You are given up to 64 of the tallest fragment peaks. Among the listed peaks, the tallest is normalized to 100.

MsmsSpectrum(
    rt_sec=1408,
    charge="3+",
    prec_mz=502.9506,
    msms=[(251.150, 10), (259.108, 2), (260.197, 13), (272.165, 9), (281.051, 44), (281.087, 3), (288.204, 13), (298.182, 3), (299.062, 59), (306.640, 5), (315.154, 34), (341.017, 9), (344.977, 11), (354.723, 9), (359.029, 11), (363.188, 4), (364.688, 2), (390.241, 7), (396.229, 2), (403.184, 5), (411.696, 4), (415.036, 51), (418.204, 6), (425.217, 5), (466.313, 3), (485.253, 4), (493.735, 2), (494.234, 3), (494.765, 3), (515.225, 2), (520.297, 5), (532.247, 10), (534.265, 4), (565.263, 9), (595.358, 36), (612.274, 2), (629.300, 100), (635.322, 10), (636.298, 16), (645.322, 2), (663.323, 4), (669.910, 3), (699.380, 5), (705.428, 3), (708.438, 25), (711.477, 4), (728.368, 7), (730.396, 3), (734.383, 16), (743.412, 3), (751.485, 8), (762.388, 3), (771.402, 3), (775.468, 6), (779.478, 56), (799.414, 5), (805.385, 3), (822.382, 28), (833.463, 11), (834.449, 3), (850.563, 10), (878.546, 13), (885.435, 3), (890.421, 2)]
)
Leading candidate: RIPVELAVPNADGR (high)
Mods: none
Molecular formula: C65H111N21O20
Theoretical neutral mass: 1505.8314 Da
Taxon: Myxococcus xanthus
Measured neutral mass: 1505.830 Da
Fragment ions: y4 at 418.204 | y5 at 532.247 | y6 at 629.300 | y6 2+ at 315.154 | y7 at 728.368 | y7 2+ at 364.688 | b4 at 466.313 | b5 at 595.358 | b5 2+ at 298.182 | b6 at 708.438 | b6 2+ at 354.723 | b7 at 779.478 | b7 2+ at 390.241 | b8 at 878.546 | y5-NH3 at 515.225 | y6-NH3 at 612.274 | y6-NH3 2+ at 306.640 | a7 at 751.485

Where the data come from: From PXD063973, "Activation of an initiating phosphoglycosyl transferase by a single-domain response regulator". Source organism: Myxococcus xanthus DK 1622. Conditions of this sample: strain: DK1622 background; material: cells. Peptides were generated by digestion with trypsin. Fragmentation: HCD; instrument: Orbitrap Exploris 480.